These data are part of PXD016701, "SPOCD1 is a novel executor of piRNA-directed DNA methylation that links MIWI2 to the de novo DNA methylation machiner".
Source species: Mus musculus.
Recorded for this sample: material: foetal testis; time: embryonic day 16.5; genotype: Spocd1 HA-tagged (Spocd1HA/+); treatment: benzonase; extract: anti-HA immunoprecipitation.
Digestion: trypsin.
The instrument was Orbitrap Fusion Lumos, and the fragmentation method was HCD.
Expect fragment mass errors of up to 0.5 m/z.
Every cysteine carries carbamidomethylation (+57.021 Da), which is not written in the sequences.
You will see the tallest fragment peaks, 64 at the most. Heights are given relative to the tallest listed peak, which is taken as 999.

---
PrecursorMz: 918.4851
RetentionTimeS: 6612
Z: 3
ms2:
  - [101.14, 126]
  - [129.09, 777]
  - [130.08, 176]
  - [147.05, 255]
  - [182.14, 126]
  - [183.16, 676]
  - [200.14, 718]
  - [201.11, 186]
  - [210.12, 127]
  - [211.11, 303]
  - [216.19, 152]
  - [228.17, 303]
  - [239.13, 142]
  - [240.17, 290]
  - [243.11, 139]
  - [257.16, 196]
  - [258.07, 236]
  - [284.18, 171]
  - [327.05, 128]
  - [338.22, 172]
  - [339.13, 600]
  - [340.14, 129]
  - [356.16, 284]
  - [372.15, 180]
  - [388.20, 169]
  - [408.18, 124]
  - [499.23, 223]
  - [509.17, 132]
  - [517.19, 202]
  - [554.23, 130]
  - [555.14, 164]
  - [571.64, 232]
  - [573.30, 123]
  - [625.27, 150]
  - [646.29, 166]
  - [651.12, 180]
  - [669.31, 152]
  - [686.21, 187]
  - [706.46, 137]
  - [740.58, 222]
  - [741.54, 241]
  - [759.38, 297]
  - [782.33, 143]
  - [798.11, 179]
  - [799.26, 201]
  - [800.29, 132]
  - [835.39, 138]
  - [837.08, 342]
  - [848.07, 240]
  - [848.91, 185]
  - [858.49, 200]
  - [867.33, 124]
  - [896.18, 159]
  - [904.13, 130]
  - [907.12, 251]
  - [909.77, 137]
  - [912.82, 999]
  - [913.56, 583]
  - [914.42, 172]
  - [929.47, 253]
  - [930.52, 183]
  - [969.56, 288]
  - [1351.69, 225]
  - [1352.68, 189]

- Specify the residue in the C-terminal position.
  Lysine, i.e. K.

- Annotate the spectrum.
  - 129.09: y1-H2O
- 147.05: y1
- 200.14: a2
- 210.12: b2-H2O
- 211.11: b2-NH3
- 228.17: b2
- 257.16: y2-H2O
- 258.07: y2-NH3
- 338.22: b3-H2O
- 339.13: b3-NH3
- 356.16: b3
- 388.20: y3
- 499.23: y4-H2O or b4-NH3
- 517.19: y4
- 646.29: y5
- 686.21: b6-H2O
- 740.58: y13²⁺
- 759.38: y6
- 798.11: b14-H2O²⁺
- 799.26: b7-H2O
- 848.07: y15²⁺
- 858.49: y7
- 929.47: y8
- 1351.69: y12
- 1352.68: y12 M+1

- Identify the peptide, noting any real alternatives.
  QVQCTSLLESQKPLPDAVLEELQK (confident)

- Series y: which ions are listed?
  y1, y3, y4, y5, y6, y7, y8, y12, y13 and y15.

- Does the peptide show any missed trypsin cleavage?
  None present.

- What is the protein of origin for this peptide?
  MKIAA0372 protein (Skic3, Q6ZQC8), residues 612 to 635.